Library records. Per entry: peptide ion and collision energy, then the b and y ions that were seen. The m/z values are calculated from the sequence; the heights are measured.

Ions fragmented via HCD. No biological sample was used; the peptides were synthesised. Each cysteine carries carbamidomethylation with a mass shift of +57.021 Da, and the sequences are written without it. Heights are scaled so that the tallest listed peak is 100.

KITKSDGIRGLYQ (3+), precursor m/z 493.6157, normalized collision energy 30
147.076 100 y(1)
242.186 6 b(2)
310.140 20 y(2)
337.198 5 b(6)²⁺
343.234 4 b(3)
471.329 3 b(4)
500.301 5 b(9)²⁺
528.812 5 b(10)²⁺
558.361 1 b(5)
568.807 5 y(10)²⁺
585.354 74 b(11)²⁺
619.330 16 y(11)²⁺
636.346 6 y(5)
666.885 99 b(12)²⁺
673.388 3 b(6)
675.872 17 y(12)²⁺
749.430 1 y(6)
806.452 7 y(7)
921.479 3 y(8)
999.595 2 b(9)
1008.511 6 y(9)
1169.700 1 b(11)

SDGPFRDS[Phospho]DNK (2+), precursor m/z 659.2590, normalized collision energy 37
147.113 68 y(1)
203.066 36 b(2)
260.088 9 b(3)
261.156 100 y(2)
558.229 8 y(9)²⁺
660.310 11 b(6)
775.337 28 b(7)
1057.362 9 b(9)

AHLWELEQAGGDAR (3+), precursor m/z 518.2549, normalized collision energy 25
175.119 3 y(1)
209.103 6 b(2)
238.117 4 y(5)²⁺
246.156 31 y(2)
273.635 6 y(6)²⁺
319.158 4 b(5)²⁺
322.187 11 b(3)
337.664 8 y(7)²⁺
361.183 4 y(3)
375.700 7 b(6)²⁺
418.204 14 y(4)
440.222 26 b(7)²⁺
458.728 7 y(9)²⁺
475.226 100 y(5)
504.251 11 b(8)²⁺
508.267 10 b(4)
539.769 10 b(9)²⁺
546.263 75 y(6)
637.309 54 b(5)
674.322 32 y(7)
750.393 56 b(6)
803.364 6 y(8)
879.436 37 b(7)
916.448 3 y(9)
1007.495 15 b(8)

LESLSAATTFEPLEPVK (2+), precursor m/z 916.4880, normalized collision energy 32
147.113 13 y(1)
243.134 62 b(2)
246.181 4 y(2)
330.166 58 b(3)
343.234 90 y(3)
443.250 4 b(4)
472.277 15 y(4)
530.282 5 b(5)
585.361 2 y(5)
601.319 5 b(6)
672.356 7 b(7)
682.413 100 y(6)
773.404 2 b(8)
811.456 26 y(7)
958.524 35 y(8)
1059.572 40 y(9)
1160.620 67 y(10)
1231.657 57 y(11)
1302.694 31 y(12)
1389.726 35 y(13)
1502.810 2 y(14)
1589.842 4 y(15)

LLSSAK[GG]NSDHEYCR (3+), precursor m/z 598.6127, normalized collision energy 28
227.175 12 b(2)
314.207 2 b(3)
335.150 1 y(2)
382.661 2 y(5)²⁺
498.213 3 y(3)
540.712 2 y(8)²⁺
627.255 3 y(4)
661.781 8 y(9)²⁺
697.299 6 y(10)²⁺
740.815 16 y(11)²⁺
764.314 3 y(5)
784.331 100 y(12)²⁺
840.873 13 y(13)²⁺
966.373 2 y(7)
1080.416 3 y(8)

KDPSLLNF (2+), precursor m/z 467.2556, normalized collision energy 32
166.086 65 y(1)
244.129 27 b(2)
280.129 23 y(2)
428.214 8 b(4)
541.298 100 b(5)
654.382 30 b(6)
768.425 12 b(7)

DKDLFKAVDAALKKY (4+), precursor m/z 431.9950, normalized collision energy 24
347.218 100 y(6)²⁺
359.156 22 b(3)
456.275 33 y(12)³⁺
489.785 33 y(9)²⁺
494.617 22 y(13)³⁺
516.772 33 b(9)²⁺

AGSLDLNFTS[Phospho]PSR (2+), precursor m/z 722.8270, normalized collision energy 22
175.119 7 y(1)
216.098 14 b(3)
329.182 14 b(4)
359.204 38 y(3)
444.209 37 b(5)
526.202 36 y(4)
557.293 31 b(6)
627.250 52 y(5)
658.798 20 y(11)²⁺
671.336 21 b(7)
687.308 9 y(12)²⁺
774.318 55 y(6)
818.404 19 b(8)
888.361 100 y(7)
919.452 11 b(9)
1001.445 50 y(8)
1116.472 73 y(9)
1229.556 4 y(10)

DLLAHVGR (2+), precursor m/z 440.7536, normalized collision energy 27
175.119 4 y(1)
229.118 68 b(2)
232.140 13 y(2)
234.638 25 y(4)²⁺
270.156 27 y(5)²⁺
326.698 64 y(6)²⁺
331.209 22 y(3)
342.202 26 b(3)
383.240 16 y(7)²⁺
413.239 5 b(4)
468.268 59 y(4)
539.305 100 y(5)
550.298 6 b(5)
649.367 3 b(6)
652.389 54 y(6)

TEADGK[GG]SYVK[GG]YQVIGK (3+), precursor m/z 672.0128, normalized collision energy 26
147.113 10 y(1)
204.134 23 y(2)
231.098 52 b(2)
302.135 9 b(3)
317.218 13 y(3)
475.277 8 y(7)²⁺
524.811 8 y(8)²⁺
654.315 14 b(10)²⁺
707.409 19 y(6)
716.321 5 b(6)
770.928 7 y(11)²⁺
799.438 21 y(12)²⁺
849.410 6 b(13)²⁺
856.952 14 y(13)²⁺
892.471 100 y(14)²⁺
949.547 18 y(7)
956.992 8 y(15)²⁺
1048.615 5 y(8)
1298.710 8 y(10)